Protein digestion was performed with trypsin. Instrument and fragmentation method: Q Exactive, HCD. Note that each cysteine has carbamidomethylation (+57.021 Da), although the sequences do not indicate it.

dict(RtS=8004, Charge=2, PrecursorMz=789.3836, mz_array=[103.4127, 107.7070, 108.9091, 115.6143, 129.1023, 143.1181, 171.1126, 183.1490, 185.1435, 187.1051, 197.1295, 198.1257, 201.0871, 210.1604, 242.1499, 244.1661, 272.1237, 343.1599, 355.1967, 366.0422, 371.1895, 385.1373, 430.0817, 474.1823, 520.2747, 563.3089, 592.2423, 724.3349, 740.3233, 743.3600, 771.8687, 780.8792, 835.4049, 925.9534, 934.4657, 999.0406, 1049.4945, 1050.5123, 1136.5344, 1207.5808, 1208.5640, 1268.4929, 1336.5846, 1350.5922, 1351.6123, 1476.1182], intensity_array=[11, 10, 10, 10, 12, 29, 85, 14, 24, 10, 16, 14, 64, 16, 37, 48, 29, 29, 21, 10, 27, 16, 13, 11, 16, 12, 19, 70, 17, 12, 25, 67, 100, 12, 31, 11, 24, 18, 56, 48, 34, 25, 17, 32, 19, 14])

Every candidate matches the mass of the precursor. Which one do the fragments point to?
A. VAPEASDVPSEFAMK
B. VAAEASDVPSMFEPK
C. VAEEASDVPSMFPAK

Chosen: B (VAAEASDVPSMFEPK).

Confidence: very strong, 99%
Annotation: 129.10 = y1-H2O, 143.12 = a2, 171.11 = b2, 197.13 = int VP, 201.09 = int AE, 242.15 = b3, 244.17 = y2, 272.12 = int AAE, 343.16 = int AAEA, 355.20 = y3-H2O, 371.19 = b4, 520.27 = y4, 592.24 = int PSMFE, 743.36 = b8, 780.88 = precursor-NH3 2+, 835.40 = y7, 934.47 = y8, 1049.49 = y9, 1136.53 = y10, 1207.58 = y11, 1336.58 = y12